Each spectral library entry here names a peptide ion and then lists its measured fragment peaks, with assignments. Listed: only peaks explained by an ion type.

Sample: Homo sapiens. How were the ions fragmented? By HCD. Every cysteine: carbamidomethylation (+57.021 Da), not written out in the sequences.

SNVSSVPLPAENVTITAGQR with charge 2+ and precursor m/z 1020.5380
mz[141.1025]=2 "int(PA-CO)"
mz[169.0976]=4 "int(PA)"
mz[175.1190]=4 "y1"
mz[183.1495]=4 "int(PL-CO)"
mz[186.1243]=2 "int(NV-CO)"
mz[187.1082]=3 "int(VS)"
mz[202.0826]=23 "b2"
mz[211.1445]=3 "int(PL)"
mz[214.1196]=2 "int(NV)"
mz[284.1249]=2 "b3-NH3"
mz[301.1511]=21 "b3"
mz[343.1621]=2 "int(ENV)"
mz[360.2003]=3 "y3"
mz[370.1731]=6 "b4-H2O"
mz[371.1555]=4 "b4-NH3"
mz[388.1833]=3 "b4"
mz[412.1831]=5 "int(PAEN)"
mz[431.2360]=3 "y4"
mz[457.2042]=8 "b5-H2O"
mz[511.2513]=6 "int(PAENV)"
mz[532.2839]=5 "y5"
mz[556.2735]=7 "b6-H2O"
mz[574.2838]=2 "b6"
mz[612.2999]=2 "int(PAENVT)"
mz[628.8320]=4 "y12^2"
mz[629.3350]=4 "y12^2 isotope"
mz[645.3695]=3 "y6"
mz[746.4172]=7 "y7"
mz[959.5312]=4 "y9"
mz[1088.5747]=3 "y10"
mz[1256.6603]=33 "y12"
mz[1369.7476]=4 "y13"
mz[1449.7754]=3 "y14-NH3"
mz[1466.7979]=100 "y14"
mz[1565.8611]=4 "y15"
mz[1739.9448]=2 "y17"
Certainty: 99%

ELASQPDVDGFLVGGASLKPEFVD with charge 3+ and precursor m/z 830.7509
mz[120.0810]=100 "imm F"
mz[198.0875]=13 "int(SQ-H2O)"
mz[213.0871]=14 "int(PD)"
mz[214.1187]=16 "int(VGG)"
mz[215.1390]=31 "a2"
mz[216.0980]=16 "int(SQ)"
mz[219.1484]=14 "int(FV-CO)"
mz[227.1024]=33 "int(PE)"
mz[233.1130]=28 "y2"
mz[242.1857]=12 "int(LK)"
mz[243.1338]=34 "b2"
mz[247.1440]=13 "int(FV)"
mz[273.1198]=15 "int(GGAS)"
mz[287.1347]=11 "int(ASQ)"
mz[296.1607]=22 "b3-H2O"
mz[312.1552]=12 "int(PDV)"
mz[314.1717]=18 "b3"
mz[374.1715]=48 "int(PEF)"
mz[383.1928]=29 "b4-H2O"
mz[401.2054]=11 "b4"
mz[427.1823]=37 "int(PDVD)"
mz[473.2396]=23 "int(PEFV)"
mz[484.2042]=13 "int(PDVDG)"
mz[502.2686]=27 "int(KPEF)"
mz[511.2514]=29 "b5-H2O"
mz[529.2613]=35 "b5"
mz[606.2777]=50 "y5"
mz[631.2694]=24 "int(PDVDGF)"
mz[734.3738]=37 "y6"
mz[840.4152]=11 "b8"
mz[847.4567]=14 "y7"
mz[934.4902]=29 "y8"
mz[994.4476]=13 "b10-H2O"
mz[1012.4595]=39 "b10"
mz[1062.5436]=23 "y10"
mz[1119.5677]=80 "y11"
mz[1141.5192]=18 "b11-H2O"
mz[1159.5262]=51 "b11"
mz[1218.6467]=16 "y12"
mz[1272.6168]=19 "b12"
Certainty: 99%